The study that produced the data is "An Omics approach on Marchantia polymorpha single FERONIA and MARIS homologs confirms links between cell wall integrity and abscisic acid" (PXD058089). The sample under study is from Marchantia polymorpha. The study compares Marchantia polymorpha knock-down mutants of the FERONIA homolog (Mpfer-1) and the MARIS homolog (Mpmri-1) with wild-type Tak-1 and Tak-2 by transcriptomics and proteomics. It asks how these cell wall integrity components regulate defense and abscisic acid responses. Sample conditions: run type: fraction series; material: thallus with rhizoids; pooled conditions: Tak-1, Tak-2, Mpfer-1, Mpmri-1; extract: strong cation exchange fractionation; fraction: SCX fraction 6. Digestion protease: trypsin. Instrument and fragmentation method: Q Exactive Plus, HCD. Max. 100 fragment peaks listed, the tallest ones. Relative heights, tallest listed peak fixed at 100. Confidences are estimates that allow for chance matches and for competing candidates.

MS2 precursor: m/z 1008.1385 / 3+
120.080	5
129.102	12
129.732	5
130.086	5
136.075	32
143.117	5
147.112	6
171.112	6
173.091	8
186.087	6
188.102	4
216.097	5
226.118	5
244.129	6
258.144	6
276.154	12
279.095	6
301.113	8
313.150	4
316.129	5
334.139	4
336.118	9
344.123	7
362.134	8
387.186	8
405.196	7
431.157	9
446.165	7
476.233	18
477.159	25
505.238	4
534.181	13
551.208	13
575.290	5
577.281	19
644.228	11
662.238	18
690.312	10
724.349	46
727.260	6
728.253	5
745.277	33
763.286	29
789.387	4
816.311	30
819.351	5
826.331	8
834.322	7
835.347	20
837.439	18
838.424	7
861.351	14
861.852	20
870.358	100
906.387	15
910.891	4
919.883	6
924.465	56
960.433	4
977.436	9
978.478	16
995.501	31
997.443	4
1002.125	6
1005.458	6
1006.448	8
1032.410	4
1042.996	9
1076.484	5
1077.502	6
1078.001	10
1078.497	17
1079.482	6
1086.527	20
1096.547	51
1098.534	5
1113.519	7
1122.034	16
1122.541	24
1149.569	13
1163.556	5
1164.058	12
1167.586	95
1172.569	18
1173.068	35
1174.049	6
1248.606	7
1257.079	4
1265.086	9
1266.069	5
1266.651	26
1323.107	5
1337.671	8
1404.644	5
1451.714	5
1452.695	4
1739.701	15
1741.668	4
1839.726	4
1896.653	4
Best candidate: QSYDGQTASEGGFDKNAVATASIFTAEEK
Match probability: 0.99
Mods: none
Molecular formula: C129H196N34O50
Intensity explained: 72%
Peak assignments: immonium F (120.080), y1-H2O (129.102), y1-NH3 (130.086), immonium Y (136.075), int(AV-CO) (143.117), y1 (147.112), int(AV) (171.112), int(TA) (173.091), int(GQ) (186.087), a2 (188.102), b2 (216.097), int(DK) (244.129), y2-H2O (258.144), y2 (276.154), int(YD) (279.095), int(DGQ) (301.113), int(YDG) (336.118), b3-NH3 (362.134), y3-H2O (387.186), y3 (405.196), y4 (476.233), b4-NH3 (477.159), int(FDKN) (505.238), b5-NH3 (534.181), b5 (551.208), y11-H2O²⁺ (575.290), y5 (577.281), b6-NH3 (662.238), y6 (724.349), b7-NH3 (763.286), b8-NH3 (834.322), y7 (837.439), b17-NH3²⁺ (870.358), b18-NH3²⁺ (919.883), y8 (924.465), y19²⁺ (978.478), y9 (995.501), parent-H2O³⁺ (1002.125), y20²⁺ (1042.996), y21-NH3²⁺ (1078.001), y21-NH3²⁺ isotope (1078.497), y21²⁺ (1086.527), y10 (1096.547), y22-NH3²⁺ (1113.519), y22²⁺ (1122.034), y22²⁺ isotope (1122.541), y11-H2O (1149.569), y23-H2O²⁺ (1163.556), y23-NH3²⁺ (1164.058), y11 (1167.586), y23²⁺ (1172.569), y23²⁺ isotope (1173.068), y12 (1266.651), b17-NH3 (1739.701)